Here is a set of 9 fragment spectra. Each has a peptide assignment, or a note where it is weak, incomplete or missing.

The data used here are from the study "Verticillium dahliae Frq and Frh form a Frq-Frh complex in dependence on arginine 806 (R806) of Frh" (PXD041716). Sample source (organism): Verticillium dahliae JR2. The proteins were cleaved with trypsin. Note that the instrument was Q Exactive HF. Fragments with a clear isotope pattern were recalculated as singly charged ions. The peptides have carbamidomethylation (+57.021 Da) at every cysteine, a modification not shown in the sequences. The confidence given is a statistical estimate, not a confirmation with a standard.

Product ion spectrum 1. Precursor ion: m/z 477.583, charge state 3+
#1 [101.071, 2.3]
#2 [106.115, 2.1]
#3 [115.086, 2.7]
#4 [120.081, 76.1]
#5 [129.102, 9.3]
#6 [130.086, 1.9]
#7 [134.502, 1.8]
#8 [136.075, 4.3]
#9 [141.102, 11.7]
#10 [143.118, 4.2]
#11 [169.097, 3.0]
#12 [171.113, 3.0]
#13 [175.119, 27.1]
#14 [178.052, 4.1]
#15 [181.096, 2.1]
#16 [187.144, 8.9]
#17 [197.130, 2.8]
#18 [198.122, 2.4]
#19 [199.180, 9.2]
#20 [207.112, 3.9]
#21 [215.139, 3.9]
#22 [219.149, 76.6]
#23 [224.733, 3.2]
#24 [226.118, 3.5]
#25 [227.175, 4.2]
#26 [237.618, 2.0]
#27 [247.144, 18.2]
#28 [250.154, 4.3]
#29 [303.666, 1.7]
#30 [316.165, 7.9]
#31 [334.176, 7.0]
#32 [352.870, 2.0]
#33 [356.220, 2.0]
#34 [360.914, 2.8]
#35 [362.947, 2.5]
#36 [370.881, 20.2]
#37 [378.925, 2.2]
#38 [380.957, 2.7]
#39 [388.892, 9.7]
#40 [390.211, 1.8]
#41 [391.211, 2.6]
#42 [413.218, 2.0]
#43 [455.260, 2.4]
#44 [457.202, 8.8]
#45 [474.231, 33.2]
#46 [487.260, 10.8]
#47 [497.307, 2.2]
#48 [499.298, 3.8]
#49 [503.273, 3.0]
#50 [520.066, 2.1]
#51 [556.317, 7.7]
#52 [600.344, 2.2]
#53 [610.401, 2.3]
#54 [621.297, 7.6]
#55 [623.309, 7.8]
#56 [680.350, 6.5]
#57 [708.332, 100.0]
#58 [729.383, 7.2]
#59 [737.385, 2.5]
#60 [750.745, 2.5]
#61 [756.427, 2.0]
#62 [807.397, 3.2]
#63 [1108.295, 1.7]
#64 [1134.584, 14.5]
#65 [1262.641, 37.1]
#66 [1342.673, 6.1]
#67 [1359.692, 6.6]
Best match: not identified
Precursor neutral mass: 1429.727 Da

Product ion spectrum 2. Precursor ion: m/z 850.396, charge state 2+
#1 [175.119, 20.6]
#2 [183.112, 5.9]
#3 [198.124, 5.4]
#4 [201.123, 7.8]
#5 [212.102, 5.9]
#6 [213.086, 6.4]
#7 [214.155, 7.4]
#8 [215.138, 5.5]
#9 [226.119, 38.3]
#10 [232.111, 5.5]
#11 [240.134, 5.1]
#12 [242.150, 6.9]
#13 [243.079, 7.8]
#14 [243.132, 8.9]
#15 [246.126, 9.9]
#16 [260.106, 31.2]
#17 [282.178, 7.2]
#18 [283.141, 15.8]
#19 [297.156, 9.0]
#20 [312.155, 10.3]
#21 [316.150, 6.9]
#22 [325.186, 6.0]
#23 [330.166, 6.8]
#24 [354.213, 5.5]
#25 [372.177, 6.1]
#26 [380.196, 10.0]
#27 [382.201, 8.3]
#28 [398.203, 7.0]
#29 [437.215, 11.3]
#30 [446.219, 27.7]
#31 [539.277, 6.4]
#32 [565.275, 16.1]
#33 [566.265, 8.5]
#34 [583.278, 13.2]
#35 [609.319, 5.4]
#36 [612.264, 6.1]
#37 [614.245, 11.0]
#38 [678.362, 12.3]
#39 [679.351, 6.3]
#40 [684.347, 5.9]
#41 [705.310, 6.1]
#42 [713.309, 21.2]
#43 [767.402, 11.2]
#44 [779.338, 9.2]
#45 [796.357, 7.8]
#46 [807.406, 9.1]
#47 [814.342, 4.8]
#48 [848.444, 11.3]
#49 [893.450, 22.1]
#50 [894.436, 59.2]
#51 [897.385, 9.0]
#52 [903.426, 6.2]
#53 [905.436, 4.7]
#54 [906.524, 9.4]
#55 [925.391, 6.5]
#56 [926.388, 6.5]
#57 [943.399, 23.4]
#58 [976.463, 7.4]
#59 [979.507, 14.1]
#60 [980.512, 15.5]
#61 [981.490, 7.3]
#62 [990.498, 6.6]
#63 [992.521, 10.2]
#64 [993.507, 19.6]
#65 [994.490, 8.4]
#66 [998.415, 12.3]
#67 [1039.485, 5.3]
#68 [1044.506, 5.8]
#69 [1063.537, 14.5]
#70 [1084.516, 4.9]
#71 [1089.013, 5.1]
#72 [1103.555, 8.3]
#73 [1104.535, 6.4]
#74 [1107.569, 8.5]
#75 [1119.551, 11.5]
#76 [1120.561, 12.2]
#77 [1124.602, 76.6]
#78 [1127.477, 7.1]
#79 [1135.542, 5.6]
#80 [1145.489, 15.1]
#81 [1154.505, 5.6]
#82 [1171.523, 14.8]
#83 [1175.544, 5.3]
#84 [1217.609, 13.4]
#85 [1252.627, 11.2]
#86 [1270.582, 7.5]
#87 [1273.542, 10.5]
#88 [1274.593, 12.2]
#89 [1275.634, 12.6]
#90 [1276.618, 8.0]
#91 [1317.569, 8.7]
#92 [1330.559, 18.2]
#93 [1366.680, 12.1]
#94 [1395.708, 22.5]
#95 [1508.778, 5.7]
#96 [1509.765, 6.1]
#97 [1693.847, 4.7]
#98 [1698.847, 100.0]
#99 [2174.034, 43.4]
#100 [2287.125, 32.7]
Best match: unidentified
Precursor neutral mass: 1698.777 Da

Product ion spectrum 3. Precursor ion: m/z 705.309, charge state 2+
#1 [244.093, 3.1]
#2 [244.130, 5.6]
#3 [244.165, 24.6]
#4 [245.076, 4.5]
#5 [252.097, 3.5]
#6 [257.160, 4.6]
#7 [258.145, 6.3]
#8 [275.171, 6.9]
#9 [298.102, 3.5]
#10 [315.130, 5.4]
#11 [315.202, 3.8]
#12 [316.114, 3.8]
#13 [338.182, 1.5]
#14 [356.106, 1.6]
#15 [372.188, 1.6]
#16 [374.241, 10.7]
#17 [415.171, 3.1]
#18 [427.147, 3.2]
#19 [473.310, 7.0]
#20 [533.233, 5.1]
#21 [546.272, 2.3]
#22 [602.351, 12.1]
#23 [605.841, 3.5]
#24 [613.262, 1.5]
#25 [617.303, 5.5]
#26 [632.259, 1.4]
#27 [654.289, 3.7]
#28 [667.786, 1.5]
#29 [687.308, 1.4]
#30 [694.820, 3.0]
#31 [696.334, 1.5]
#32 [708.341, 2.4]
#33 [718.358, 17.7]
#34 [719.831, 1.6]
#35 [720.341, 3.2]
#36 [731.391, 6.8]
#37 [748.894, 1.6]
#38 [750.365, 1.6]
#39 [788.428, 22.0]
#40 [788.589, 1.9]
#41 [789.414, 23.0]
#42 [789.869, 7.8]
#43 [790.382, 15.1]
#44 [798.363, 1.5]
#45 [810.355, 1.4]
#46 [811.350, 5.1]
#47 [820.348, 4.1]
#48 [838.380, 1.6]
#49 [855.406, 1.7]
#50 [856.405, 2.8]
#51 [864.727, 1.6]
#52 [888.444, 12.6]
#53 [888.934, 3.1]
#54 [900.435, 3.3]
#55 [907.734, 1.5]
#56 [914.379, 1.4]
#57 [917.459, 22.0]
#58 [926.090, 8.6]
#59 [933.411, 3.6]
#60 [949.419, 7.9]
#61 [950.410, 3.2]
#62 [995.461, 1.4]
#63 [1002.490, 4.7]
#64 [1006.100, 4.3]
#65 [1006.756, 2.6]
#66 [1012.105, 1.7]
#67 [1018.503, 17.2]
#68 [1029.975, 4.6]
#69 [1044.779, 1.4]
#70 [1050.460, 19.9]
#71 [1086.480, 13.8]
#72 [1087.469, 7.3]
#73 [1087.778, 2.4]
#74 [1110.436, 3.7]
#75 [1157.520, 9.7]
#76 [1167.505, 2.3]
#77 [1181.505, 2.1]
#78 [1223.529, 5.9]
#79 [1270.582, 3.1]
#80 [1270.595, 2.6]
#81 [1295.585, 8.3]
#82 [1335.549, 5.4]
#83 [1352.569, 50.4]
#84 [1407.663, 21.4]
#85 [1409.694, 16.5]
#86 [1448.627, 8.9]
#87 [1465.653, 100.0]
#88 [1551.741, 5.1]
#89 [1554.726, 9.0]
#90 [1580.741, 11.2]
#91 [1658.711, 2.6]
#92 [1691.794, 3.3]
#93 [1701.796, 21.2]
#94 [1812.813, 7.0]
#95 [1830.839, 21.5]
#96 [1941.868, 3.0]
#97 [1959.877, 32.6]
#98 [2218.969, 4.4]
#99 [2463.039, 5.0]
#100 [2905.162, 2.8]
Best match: not identified
Precursor neutral mass: 1408.603 Da

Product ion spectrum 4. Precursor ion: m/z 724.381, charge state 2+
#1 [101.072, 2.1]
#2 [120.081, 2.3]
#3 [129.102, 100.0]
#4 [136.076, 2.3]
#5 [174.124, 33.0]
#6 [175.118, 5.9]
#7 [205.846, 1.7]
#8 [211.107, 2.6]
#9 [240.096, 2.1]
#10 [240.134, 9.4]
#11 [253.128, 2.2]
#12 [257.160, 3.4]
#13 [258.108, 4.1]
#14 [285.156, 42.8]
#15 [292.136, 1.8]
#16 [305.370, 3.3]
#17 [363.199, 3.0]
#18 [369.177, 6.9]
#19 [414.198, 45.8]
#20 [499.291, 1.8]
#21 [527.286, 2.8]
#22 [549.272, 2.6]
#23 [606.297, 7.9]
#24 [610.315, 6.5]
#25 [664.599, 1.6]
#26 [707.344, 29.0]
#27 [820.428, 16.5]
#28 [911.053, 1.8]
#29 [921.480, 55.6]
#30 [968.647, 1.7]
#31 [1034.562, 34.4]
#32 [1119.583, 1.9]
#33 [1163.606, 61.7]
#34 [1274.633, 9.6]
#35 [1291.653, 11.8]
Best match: no reliable match
Precursor neutral mass: 1446.747 Da

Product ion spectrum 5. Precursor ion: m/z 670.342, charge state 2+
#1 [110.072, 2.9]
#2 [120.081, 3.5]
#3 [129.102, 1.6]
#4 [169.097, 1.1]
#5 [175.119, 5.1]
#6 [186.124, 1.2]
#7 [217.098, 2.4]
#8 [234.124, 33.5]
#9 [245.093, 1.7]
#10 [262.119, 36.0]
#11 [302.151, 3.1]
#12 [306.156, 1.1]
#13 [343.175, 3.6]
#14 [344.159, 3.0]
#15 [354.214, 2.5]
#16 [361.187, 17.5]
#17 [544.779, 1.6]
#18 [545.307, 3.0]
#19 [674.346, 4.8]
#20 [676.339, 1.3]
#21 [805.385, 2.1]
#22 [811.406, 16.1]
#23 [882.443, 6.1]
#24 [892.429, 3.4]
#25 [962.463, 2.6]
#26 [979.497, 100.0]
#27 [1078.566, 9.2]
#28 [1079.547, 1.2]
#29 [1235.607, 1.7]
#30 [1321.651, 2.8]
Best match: NFVPAHEQIER
Estimated confidence: very strong, 99%
Calculated monoisotopic mass: 1338.6680 Da | Intensity explained: 91% | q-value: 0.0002 | Precursor neutral mass: 1338.669 Da
Matched peaks: 979.497: y8 | 262.119: b2 | 234.124: a2 | 361.187: b3 | 811.406: y6 | 1078.566: y9 | 882.443: y7 | 175.119: y1 | 674.346: y5 | 343.175: b3-H2O | 120.081: Imm-F | 545.307: y4 | 344.159: b3-NH3 | 110.072: Imm-H | 962.463: y8-NH3 | 245.093: b2-NH3 | 676.339: int(PAHEQI) | 306.156: int(PAH) | 169.097: int(PA)

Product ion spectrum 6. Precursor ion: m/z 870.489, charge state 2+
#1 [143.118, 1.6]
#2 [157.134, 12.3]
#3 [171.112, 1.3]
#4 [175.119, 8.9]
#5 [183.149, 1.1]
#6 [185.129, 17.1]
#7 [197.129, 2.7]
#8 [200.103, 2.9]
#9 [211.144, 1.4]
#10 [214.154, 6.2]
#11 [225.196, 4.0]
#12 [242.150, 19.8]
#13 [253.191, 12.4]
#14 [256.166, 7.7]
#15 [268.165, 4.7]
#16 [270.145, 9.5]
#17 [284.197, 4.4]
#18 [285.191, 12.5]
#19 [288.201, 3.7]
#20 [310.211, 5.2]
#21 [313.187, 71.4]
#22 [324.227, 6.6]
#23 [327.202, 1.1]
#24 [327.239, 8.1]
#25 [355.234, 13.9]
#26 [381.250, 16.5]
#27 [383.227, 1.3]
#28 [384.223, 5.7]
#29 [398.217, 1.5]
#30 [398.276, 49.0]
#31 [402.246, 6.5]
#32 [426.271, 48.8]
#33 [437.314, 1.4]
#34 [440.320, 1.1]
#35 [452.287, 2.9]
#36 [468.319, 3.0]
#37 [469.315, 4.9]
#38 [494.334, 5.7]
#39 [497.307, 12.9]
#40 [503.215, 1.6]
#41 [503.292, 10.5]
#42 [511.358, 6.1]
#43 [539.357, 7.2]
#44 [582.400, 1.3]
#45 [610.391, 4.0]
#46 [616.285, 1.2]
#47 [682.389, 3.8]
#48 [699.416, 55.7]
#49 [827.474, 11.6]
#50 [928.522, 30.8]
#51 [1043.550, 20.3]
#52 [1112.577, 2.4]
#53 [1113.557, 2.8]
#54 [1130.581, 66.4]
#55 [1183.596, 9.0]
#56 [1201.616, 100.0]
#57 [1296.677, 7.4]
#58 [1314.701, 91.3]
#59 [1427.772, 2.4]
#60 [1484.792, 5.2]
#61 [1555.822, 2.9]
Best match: ALAGIIASDTQPVTNLR
Estimated confidence: very strong, 99%
Calculated monoisotopic mass: 1738.9577 Da | Intensity explained: 83% | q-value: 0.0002 | Precursor neutral mass: 1738.963 Da
Matched peaks: 1201.616: y11 | 1314.701: y12 | 313.187: b4 | 1130.581: y10 | 699.416: y6 | 398.276: a5 | 426.271: b5 | 928.522: y8 | 1043.550: y9 | 242.150: int(LAG) | 185.129: b2 | 355.234: int(LAGI) | 285.191: a4 | 157.134: a2 | 827.474: y7 | 503.292: y4 | 1183.596: y11-H2O | 175.119: y1 | 256.166: b3 | 539.357: b6 | 402.246: y3 | 511.358: a6 | 284.197: int(GII) | 610.391: b7 | 682.389: y6-NH3 | 288.201: y2 | 1113.557: y10-NH3 | 197.129: int(PV) | 1112.577: y10-H2O | 143.118: int(GI-CO) | 582.400: a7 | 171.112: int(GI)

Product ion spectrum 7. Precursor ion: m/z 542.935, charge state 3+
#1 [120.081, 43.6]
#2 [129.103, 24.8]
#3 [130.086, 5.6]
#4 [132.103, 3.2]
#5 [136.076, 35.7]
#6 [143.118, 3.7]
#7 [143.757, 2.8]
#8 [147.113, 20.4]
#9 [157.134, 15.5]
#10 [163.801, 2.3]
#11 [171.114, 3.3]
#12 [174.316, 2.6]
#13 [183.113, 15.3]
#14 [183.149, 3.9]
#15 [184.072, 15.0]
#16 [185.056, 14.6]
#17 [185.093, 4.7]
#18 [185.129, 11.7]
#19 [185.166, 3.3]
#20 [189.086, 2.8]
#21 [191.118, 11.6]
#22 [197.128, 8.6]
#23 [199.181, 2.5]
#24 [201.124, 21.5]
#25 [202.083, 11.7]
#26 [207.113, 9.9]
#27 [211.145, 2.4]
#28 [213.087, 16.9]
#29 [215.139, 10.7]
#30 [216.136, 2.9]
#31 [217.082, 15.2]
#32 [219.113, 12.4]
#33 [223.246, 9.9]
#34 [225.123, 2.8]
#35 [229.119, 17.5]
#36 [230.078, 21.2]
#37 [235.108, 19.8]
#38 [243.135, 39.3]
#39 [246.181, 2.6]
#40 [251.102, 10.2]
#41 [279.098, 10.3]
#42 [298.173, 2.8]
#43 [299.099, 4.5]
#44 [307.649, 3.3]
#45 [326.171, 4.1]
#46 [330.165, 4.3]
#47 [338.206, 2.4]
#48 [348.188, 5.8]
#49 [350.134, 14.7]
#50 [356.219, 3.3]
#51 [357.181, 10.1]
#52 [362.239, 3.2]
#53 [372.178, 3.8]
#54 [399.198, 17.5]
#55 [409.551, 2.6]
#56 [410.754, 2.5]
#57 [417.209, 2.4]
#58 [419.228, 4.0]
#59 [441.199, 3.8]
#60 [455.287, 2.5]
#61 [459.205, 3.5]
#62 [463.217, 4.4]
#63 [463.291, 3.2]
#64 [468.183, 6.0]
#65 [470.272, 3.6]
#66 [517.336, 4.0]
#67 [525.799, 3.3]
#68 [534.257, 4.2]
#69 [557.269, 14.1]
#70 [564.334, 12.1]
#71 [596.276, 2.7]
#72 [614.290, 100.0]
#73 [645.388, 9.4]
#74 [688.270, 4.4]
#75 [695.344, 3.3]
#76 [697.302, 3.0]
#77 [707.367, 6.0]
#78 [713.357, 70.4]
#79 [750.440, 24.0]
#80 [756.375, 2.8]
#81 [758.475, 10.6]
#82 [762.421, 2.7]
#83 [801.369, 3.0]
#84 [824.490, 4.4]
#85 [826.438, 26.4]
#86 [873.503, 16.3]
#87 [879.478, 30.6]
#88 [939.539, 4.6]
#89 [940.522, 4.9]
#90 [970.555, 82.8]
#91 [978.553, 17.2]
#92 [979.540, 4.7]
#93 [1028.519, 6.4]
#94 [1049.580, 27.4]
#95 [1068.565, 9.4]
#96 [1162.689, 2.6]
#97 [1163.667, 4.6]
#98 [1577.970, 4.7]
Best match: NDSELELLVGGTHDK
Estimated confidence: very strong, 99%
Calculated monoisotopic mass: 1625.7897 Da | Intensity explained: 33% | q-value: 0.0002 | Precursor neutral mass: 1625.783 Da
Matched peaks: 614.290: y6 | 713.357: y7 | 826.438: y8 | 129.103: y1-H2O | 230.078: b2 | 147.113: y1 | 399.198: y3 | 557.269: y5 | 202.083: a2 | 357.181: y7²⁺ | 1068.565: y10 | 130.086: y1-NH3 | 939.539: y9 | 299.099: b3-H2O | 688.270: b6 | 330.165: int(SEL) | 372.178: int(ELE) | 470.272: y9²⁺ | 307.649: y6²⁺ | 356.219: int(LEL) | 695.344: y7-H2O | 801.369: b7 | 596.276: y6-H2O | 455.287: int(ELLV) | 338.206: int(LEL-H2O)

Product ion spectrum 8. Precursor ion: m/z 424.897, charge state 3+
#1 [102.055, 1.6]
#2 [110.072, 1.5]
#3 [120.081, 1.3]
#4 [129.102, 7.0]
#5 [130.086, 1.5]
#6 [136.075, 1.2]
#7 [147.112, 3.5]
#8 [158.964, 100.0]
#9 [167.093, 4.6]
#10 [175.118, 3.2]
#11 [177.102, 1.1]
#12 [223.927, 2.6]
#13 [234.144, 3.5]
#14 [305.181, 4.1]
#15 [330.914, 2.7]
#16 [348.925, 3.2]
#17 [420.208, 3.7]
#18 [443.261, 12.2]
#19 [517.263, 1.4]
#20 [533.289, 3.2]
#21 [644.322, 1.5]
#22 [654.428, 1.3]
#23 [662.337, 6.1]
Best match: KVSQPAELDASK
Estimated confidence: very strong, 99%
Calculated monoisotopic mass: 1271.6721 Da | Intensity explained: 28% | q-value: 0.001 | Precursor neutral mass: 1271.669 Da
Matched peaks: 443.261: b4 | 129.102: y1-H2O | 662.337: y6 | 305.181: y3 | 420.208: y4 | 147.112: y1 | 234.144: y2 | 533.289: y5 | 102.055: Imm-E | 644.322: y6-H2O | 130.086: y1-NH3

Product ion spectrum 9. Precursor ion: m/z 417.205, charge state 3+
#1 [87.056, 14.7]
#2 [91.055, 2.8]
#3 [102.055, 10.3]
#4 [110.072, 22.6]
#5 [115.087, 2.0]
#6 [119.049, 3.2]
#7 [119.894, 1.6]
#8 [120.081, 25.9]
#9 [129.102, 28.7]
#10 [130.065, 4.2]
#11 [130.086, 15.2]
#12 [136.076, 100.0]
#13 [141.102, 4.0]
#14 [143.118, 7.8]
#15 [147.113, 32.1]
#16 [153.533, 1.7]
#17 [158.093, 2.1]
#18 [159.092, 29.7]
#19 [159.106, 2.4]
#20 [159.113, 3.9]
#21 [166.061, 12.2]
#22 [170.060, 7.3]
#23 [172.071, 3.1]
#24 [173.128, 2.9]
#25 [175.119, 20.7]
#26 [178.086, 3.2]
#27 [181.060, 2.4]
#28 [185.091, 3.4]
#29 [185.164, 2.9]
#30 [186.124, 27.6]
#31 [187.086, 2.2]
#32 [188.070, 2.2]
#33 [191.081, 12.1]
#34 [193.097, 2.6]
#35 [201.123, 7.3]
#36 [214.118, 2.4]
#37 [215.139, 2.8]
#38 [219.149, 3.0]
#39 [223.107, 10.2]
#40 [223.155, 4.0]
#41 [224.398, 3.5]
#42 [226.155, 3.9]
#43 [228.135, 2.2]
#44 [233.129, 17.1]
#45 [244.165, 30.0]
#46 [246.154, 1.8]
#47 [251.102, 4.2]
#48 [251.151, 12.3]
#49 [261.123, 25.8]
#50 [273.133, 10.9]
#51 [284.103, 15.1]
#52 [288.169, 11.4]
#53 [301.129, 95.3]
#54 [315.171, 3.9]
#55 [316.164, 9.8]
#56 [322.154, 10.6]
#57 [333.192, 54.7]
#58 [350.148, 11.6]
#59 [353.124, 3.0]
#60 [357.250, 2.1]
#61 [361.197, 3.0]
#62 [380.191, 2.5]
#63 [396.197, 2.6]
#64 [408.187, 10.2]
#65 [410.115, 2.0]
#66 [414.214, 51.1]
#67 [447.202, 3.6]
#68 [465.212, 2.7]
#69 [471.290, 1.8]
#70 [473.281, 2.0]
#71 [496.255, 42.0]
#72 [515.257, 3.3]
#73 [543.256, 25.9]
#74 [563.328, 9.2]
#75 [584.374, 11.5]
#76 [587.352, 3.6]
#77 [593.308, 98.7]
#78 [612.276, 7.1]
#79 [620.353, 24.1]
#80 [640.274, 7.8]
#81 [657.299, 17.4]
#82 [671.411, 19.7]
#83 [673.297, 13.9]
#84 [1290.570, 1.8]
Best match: YHLENPYWK
Estimated confidence: very strong, 99%
Calculated monoisotopic mass: 1248.5928 Da | Intensity explained: 66% | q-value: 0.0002 | Precursor neutral mass: 1248.593 Da
Matched peaks: 136.076: Imm-Y | 593.308: y4 | 301.129: b2 | 333.192: y2 | 414.214: b3 | 496.255: y3 | 147.113: y1 | 159.092: Imm-W | 129.102: y1-H2O | 543.256: b4 | 261.123: int(PY) | 110.072: Imm-H | 657.299: b5 | 233.129: int(PY-CO) | 130.086: y1-NH3 | 87.056: Imm-N | 251.151: int(HL) | 350.148: int(YW) | 273.133: a2 | 322.154: int(YW-CO) | 102.055: Imm-E | 316.164: y2-NH3 | 640.274: b5-NH3 | 223.155: int(HL-CO) | 447.202: int(PYW) | 515.257: a4 | 380.191: int(HLE)